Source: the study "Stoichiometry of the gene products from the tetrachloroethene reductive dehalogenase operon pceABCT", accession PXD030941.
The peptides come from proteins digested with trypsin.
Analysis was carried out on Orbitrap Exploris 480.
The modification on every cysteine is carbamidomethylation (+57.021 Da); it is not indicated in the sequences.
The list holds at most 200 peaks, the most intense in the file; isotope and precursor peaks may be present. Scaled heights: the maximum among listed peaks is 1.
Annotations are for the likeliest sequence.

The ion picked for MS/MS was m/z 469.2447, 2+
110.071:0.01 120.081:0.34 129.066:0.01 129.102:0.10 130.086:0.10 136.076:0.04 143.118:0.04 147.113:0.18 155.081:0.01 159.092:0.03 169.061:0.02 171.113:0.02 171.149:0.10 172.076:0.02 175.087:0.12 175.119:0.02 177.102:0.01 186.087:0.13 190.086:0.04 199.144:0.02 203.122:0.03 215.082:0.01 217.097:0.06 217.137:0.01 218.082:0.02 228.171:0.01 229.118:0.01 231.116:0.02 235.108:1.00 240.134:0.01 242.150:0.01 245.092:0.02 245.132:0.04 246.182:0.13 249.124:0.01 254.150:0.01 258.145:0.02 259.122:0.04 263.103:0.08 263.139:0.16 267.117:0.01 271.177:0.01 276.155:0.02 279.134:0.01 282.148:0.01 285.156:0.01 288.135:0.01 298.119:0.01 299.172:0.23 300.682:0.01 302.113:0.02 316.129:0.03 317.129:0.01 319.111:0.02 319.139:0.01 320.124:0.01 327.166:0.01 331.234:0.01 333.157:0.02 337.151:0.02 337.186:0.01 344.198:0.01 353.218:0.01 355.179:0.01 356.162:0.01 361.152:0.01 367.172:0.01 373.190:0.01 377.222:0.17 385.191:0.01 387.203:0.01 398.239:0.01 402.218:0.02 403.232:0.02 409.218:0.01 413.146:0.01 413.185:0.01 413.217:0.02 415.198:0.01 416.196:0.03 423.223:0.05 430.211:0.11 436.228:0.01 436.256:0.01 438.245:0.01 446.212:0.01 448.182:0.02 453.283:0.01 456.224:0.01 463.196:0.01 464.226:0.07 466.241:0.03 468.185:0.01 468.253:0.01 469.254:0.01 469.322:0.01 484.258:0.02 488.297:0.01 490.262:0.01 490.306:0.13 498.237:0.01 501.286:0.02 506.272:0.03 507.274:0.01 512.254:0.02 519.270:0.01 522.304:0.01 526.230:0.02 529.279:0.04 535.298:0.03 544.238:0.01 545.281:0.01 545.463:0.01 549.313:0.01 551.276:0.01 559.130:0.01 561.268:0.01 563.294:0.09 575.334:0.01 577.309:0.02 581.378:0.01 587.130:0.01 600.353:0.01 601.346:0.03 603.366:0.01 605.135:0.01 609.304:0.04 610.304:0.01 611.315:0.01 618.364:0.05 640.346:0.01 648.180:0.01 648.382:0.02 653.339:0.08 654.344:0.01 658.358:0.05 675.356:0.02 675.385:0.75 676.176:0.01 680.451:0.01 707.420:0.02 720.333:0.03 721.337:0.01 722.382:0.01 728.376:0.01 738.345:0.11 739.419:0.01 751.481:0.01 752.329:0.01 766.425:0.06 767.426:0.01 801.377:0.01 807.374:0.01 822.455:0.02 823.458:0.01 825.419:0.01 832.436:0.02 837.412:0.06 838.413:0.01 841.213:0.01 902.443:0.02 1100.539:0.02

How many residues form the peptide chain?
Residue count: 8.

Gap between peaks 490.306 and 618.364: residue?
That is a gap of 128.058, so it matches glutamine (Q) (residue mass 128.059).

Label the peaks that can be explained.
y1 (147.113); y2 (246.182); y3 (377.222); y4 (490.306); y5 (618.364); y6 (675.385); y7 (822.455); b2 (263.103); b3 (320.124); b4 (448.182); b5 (561.268); y1-H2O (129.102); y1-NH3 (130.086); y2-H2O (228.171); y6-NH3 (658.358); b2-H2O (245.092); b3-H2O (302.113); b5-NH3 (544.238); a2 (235.108); int(GQ) (186.087); int(MV-CO) (203.122); int(IM-CO) (217.137); int(MV) (231.116); int(QI) (242.150); int(IM) (245.132); int(GQI) (299.172); int(FGQ) (333.157); int(IMV) (344.198); int(QIM) (373.190); int(GQIM) (430.211); immonium F (120.081); y7 isotope (823.458)

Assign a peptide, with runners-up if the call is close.
DFGQIMVK
How sure: confident
Runners-up: none close

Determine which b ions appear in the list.
b2, b3, b4 and b5.

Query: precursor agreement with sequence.
The calculated m/z is 469.2442, so the error is +1.0 ppm.

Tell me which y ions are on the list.
y1, y2, y3, y4, y5, y6 and y7.